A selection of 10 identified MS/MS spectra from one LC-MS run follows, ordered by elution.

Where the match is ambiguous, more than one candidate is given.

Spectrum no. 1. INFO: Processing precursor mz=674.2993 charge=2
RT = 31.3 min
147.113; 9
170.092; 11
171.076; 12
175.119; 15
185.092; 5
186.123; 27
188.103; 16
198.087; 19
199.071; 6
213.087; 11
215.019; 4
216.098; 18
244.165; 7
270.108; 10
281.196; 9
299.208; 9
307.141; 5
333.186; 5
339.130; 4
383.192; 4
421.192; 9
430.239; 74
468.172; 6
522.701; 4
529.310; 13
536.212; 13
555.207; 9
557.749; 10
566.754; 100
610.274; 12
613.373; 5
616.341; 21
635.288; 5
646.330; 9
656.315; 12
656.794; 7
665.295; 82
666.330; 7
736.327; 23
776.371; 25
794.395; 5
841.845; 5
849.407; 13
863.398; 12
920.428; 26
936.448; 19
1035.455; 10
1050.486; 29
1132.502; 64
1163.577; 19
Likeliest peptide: QSPDGSC[Carbamidomethyl]SVPSAR (prob. 99%)
PTMs: carbamidomethylation on C7 | Monoisotopic mass: 1346.5885 Da | Backbone bonds with an ion: 11 of 12 | Order taken from the database: S11-A12
Peak labels:
- 175.119: y1
- 185.092: internal SP
- 188.103: a2
- 198.087: b2-H2O
- 199.071: b2-NH3
- 213.087: internal PD
- 216.098: b2
- 270.108: internal PDG
- 333.186: y3
- 430.239: y4
- 468.172: b5-NH3
- 529.310: y5
- 555.207: b6-NH3
- 557.749: y11-H2O^2
- 566.754: y11^2
- 610.274: y12^2
- 616.341: y6
- 665.295: precursor-H2O^2
- 776.371: y7
- 863.398: y8
- 920.428: y9
- 1035.455: y10
- 1132.502: y11

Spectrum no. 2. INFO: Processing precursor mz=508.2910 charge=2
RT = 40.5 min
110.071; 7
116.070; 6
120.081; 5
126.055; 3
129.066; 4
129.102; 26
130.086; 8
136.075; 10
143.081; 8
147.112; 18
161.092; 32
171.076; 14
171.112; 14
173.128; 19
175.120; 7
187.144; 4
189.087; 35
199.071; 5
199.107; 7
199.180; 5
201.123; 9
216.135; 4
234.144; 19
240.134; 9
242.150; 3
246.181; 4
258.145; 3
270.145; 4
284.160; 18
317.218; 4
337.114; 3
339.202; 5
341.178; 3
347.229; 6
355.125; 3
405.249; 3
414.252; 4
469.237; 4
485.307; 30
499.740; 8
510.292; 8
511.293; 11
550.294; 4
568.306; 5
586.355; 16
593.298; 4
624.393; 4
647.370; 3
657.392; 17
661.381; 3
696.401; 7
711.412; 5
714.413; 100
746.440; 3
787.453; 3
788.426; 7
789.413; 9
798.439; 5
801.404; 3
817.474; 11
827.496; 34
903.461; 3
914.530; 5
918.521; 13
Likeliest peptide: TSLGATPAAVK (prob. 99%)
PTMs: none | Monoisotopic mass: 1014.5710 Da | Backbone bonds with an ion: 9 of 10 | Order taken from the database: P7-A8
Peak labels:
- 129.066: internal GA
- 129.102: y1-H2O
- 130.086: y1-NH3
- 143.081: internal AA
- 147.112: y1
- 161.092: a2
- 171.076: b2-H2O
- 171.112: internal LG
- 173.128: internal SL-CO
- 189.087: b2
- 199.107: internal TP
- 201.123: internal SL
- 240.134: internal PAA
- 242.150: internal LGA
- 246.181: y2
- 258.145: internal SLG
- 270.145: internal ATP
- 284.160: b3-H2O
- 317.218: y3
- 339.202: internal PAAV
- 341.178: b4-H2O
- 405.249: y9-H2O^2
- 414.252: y9^2
- 485.307: y5
- 586.355: y6
- 657.392: y7
- 696.401: y8-H2O
- 714.413: y8
- 827.496: y9
- 914.530: y10

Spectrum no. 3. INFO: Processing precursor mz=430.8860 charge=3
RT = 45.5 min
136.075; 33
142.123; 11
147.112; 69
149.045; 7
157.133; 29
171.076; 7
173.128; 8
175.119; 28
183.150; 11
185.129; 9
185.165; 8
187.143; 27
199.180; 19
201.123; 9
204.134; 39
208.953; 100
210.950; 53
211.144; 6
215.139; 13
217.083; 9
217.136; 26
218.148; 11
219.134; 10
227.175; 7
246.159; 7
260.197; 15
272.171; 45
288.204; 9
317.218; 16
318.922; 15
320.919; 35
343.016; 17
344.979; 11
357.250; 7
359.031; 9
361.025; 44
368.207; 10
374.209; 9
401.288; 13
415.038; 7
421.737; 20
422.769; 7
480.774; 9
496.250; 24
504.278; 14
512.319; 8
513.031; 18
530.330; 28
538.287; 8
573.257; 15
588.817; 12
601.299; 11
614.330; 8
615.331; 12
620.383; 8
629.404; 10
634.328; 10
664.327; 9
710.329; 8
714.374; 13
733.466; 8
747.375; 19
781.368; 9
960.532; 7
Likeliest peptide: ALDPLAHPDGER (prob. 90%)
PTMs: none | Monoisotopic mass: 1289.6364 Da | Backbone bonds with an ion: 6 of 11 | Order taken from the database: A1-L2, P4-L5, P8-E11
Peak labels:
- 157.133: a2
- 175.119: y1
- 185.129: b2
- 496.250: y9^2
- 573.257: y5
- 601.299: y11-H2O^2
- 710.329: y6
- 781.368: y7

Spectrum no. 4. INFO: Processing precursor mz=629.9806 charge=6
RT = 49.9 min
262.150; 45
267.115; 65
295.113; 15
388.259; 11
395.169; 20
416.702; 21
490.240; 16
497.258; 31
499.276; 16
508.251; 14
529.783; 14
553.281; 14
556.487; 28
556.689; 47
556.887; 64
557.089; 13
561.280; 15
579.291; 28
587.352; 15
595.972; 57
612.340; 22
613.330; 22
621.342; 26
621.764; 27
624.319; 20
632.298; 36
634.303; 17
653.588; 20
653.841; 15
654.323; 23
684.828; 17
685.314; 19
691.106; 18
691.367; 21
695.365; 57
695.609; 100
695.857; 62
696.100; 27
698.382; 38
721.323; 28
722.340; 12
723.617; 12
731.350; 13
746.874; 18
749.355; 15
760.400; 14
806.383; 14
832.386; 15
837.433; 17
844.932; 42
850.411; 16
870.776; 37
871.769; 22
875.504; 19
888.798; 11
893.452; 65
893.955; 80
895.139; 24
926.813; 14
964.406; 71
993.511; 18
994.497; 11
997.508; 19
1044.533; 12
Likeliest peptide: EHQLASTTEPATGSRPTPQPPVPRPEHC[Carbamidomethyl]EGAAAGLK (prob. 90%)
PTMs: carbamidomethylation on C28 | Monoisotopic mass: 3773.8544 Da | Backbone bonds with an ion: 10 of 35 | Organism: Cricetulus griseus | Order taken from the database: E1-Q3, S6-E9, P10-A11, T12-Q19, P21-V22, P23-E29, G30-A32, A33-K36
Peak labels:
- 388.259: y4
- 395.169: b3
- 490.240: b4-H2O
- 508.251: b4
- 561.280: b5-H2O
- 579.291: b5
- 587.352: y7
- 595.972: y17^3
- 698.382: y8-H2O
- 746.874: y14^2
- 749.355: b7-H2O
- 844.932: y16^2
- 850.411: b8-H2O
- 870.776: y25^3
- 893.452: y17^2
- 893.955: y17^2 iso1
- 926.813: y27^3
- 997.508: y19-NH3^2

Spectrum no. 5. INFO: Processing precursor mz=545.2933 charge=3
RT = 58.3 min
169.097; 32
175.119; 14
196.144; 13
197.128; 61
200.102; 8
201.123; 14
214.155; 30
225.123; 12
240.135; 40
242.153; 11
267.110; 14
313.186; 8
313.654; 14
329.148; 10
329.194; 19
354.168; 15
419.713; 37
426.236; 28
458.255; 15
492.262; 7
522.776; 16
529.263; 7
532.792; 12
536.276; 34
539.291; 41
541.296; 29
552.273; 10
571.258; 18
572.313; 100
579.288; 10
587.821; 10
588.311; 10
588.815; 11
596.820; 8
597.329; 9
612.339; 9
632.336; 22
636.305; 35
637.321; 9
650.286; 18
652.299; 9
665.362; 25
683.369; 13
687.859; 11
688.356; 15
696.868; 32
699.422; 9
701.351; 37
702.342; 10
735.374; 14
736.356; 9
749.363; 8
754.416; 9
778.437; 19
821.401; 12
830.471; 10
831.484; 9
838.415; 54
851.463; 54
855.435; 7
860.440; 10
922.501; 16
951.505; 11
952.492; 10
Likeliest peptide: QIEAQLIHEPSVNR (prob. 99%)
PTMs: none | Monoisotopic mass: 1632.8584 Da | Backbone bonds with an ion: 9 of 13 | Order taken from the database: Q1-I2, P10-N13
Peak labels:
- 175.119: y1
- 200.102: internal AQ
- 214.155: a2
- 225.123: b2-NH3
- 242.153: b2
- 267.110: internal HE
- 313.186: internal AQL
- 354.168: b3-NH3
- 419.713: y7^2
- 458.255: b8-H2O^2
- 522.776: b9-H2O^2
- 532.792: y9^2
- 539.291: precursor-H2O^3
- 552.273: b5-H2O
- 572.313: y5
- 587.821: y10-H2O^2
- 588.311: y10-NH3^2
- 588.815: y10-NH3^2 iso1
- 596.820: y10^2
- 632.336: y11^2
- 665.362: b6-H2O
- 683.369: b6
- 687.859: y12-H2O^2
- 688.356: y12-NH3^2
- 696.868: y12^2
- 701.351: y6
- 778.437: b7-H2O
- 821.401: y7-NH3
- 838.415: y7
- 951.505: y8

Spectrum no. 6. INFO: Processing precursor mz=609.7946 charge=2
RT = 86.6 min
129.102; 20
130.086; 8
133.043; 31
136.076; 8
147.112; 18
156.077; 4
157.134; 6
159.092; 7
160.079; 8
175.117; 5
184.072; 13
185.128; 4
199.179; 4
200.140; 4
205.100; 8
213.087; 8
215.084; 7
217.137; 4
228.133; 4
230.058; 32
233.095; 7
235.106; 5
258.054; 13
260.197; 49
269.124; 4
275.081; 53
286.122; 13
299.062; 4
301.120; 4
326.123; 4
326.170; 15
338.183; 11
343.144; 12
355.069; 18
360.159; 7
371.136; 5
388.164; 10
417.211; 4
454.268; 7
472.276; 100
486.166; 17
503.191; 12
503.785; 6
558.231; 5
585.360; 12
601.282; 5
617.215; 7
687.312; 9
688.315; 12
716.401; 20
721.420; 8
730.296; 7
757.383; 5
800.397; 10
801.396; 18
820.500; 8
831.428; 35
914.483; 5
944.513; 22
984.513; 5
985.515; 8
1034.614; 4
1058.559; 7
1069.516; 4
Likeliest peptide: C[Carbamidomethyl]NLDMIPDLK (prob. 99%)
PTMs: carbamidomethylation on C1 | Monoisotopic mass: 1217.5784 Da | Backbone bonds with an ion: 8 of 9 | Order taken from the database: P7-D8
Peak labels:
- 129.102: y1-H2O
- 130.086: y1-NH3
- 133.043: a1
- 147.112: y1
- 200.140: internal NL-CO
- 213.087: internal PD
- 228.133: internal NL
- 258.054: b2-NH3
- 260.197: y2
- 275.081: b2
- 326.170: internal IPD
- 360.159: internal LDM
- 371.136: b3-NH3
- 388.164: b3
- 454.268: y4-H2O
- 472.276: y4
- 486.166: b4-NH3
- 503.191: b4
- 585.360: y5
- 601.282: precursor-NH3^2
- 716.401: y6
- 730.296: b6-NH3
- 831.428: y7
- 944.513: y8
- 1058.559: y9

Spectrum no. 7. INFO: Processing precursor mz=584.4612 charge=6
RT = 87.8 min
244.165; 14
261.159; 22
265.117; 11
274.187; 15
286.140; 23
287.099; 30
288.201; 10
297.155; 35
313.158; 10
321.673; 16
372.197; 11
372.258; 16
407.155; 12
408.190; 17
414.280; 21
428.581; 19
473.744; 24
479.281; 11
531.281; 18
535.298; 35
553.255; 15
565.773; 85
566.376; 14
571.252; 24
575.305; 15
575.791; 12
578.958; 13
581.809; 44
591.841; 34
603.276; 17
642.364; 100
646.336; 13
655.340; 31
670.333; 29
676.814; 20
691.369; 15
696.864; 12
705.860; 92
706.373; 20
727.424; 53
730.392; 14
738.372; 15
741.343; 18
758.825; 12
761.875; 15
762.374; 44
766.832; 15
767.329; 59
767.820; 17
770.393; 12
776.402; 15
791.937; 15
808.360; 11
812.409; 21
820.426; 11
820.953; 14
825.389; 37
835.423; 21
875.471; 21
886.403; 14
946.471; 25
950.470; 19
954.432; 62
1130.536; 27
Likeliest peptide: FAHTNVESLVKEYDDNGEGITLFRPSHLANK (prob. 90%)
PTMs: none | Monoisotopic mass: 3500.7324 Da | Backbone bonds with an ion: 9 of 30 | Order taken from the database: F1-N5, E7-S8, L9-G17, G19-I20, F23-A29, N30-K31
Peak labels:
- 261.159: y2
- 286.140: b5^2
- 287.099: internal DNG
- 428.581: y11^3
- 535.298: y9^2
- 553.255: b5-H2O
- 571.252: b5
- 591.841: y10^2
- 642.364: y11^2
- 670.333: b6
- 727.424: y13^2
- 791.937: y14^2
- 886.403: b8

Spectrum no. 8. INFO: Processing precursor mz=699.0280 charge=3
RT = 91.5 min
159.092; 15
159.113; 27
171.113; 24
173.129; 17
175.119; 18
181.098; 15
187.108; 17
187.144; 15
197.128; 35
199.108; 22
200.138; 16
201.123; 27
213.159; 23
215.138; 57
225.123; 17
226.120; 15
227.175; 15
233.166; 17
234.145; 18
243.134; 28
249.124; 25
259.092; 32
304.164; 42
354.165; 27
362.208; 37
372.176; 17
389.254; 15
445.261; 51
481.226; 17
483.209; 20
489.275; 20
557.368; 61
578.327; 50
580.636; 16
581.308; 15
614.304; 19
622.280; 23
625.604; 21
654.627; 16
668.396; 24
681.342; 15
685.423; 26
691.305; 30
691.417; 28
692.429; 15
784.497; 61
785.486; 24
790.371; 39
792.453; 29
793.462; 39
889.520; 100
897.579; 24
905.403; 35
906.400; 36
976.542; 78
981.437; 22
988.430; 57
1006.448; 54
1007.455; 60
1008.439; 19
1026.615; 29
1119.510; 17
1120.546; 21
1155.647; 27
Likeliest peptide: KFNGEDVDTISPTLGFNIK (prob. 99%)
PTMs: none | Monoisotopic mass: 2094.0633 Da | Backbone bonds with an ion: 9 of 18 | Order taken from the database: K1-D6, G15-K19
Peak labels:
- 445.261: y8^2
- 578.327: y5
- 691.305: b6
- 691.417: y6
- 790.371: b7
- 792.453: y7
- 889.520: y8
- 905.403: b8
- 906.400: b8 iso1
- 976.542: y9
- 988.430: b9-H2O
- 1006.448: b9
- 1007.455: b9 iso1
- 1119.510: b10

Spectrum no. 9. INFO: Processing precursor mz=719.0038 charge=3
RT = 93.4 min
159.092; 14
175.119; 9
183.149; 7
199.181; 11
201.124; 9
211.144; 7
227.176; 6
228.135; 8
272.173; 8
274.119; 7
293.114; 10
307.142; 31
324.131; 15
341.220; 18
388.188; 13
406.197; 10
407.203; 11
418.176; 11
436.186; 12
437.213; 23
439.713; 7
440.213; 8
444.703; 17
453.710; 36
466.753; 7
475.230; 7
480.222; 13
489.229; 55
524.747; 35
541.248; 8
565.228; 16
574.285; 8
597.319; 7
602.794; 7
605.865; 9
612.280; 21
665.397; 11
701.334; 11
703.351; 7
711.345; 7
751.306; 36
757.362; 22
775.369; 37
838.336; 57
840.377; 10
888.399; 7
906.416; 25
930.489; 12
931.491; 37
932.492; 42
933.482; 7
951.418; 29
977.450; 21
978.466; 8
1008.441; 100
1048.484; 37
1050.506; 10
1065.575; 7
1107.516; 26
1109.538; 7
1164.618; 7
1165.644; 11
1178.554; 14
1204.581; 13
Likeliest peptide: DAHLPPGSMAAVGLSWEEC[Carbamidomethyl]K (prob. 99%)
PTMs: carbamidomethylation on C19 | Monoisotopic mass: 2153.9874 Da | Backbone bonds with an ion: 13 of 19 | Order taken from the database: D1-H3, P5-S8, C19-K20
Peak labels:
- 159.092: immonium W
- 183.149: internal LP-CO
- 201.124: internal LS
- 211.144: internal LP
- 228.135: internal AVG
- 274.119: internal SW
- 307.142: y2
- 324.131: b3
- 341.220: internal AVGL
- 388.188: b8^2
- 418.176: y3-H2O
- 436.186: y3
- 437.213: b4
- 444.703: b9-H2O^2
- 453.710: b9^2
- 480.222: b10-H2O^2
- 489.229: b10^2
- 524.747: b11^2
- 565.228: y4
- 574.285: b12^2
- 602.794: b13^2
- 751.306: y5
- 757.362: b8-H2O
- 775.369: b8
- 838.336: y6
- 888.399: b9-H2O
- 906.416: b9
- 951.418: y7
- 977.450: b10
- 1008.441: y8
- 1048.484: b11
- 1107.516: y9
- 1178.554: y10
- 1204.581: b13

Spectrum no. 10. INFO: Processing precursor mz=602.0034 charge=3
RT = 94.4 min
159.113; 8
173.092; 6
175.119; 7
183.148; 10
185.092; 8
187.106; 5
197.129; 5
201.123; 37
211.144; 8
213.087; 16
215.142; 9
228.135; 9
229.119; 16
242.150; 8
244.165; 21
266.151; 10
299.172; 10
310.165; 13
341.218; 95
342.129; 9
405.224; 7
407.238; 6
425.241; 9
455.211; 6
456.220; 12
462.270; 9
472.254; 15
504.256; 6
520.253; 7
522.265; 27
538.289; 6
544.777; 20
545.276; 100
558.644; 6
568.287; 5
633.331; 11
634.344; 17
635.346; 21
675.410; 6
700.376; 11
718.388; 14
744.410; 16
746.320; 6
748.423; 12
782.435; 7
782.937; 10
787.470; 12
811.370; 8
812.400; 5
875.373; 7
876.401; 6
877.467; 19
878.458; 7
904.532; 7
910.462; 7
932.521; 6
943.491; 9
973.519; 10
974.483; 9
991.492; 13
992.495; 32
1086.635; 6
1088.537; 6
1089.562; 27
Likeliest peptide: QQPPAPVLDAGIYIPPK (prob. 90%)
PTMs: none | Monoisotopic mass: 1802.9931 Da | Backbone bonds with an ion: 5 of 16 | Organism: Cricetulus griseus | Order taken from the database: Q1-A5, P6-V7, L8-A10, G11-I14, P16-K17
Peak labels:
- 242.150: internal AGI
- 244.165: y2
- 266.151: internal PPA
- 341.218: y3
- 425.241: internal PVLD
- 462.270: internal PPAPV
- 504.256: b5-H2O
- 522.265: b5
- 700.376: b7-H2O
- 718.388: b7
- 787.470: y7

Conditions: The sample was taken from Cricetulus griseus. Experimental condition: strain: CHO-K1 (monoclonal antibody producing); material: cells; medium: SFM-II; treatment: 37 °C (no shift). Proteolysis: trypsin. Acquired on Orbitrap Eclipse with HCD.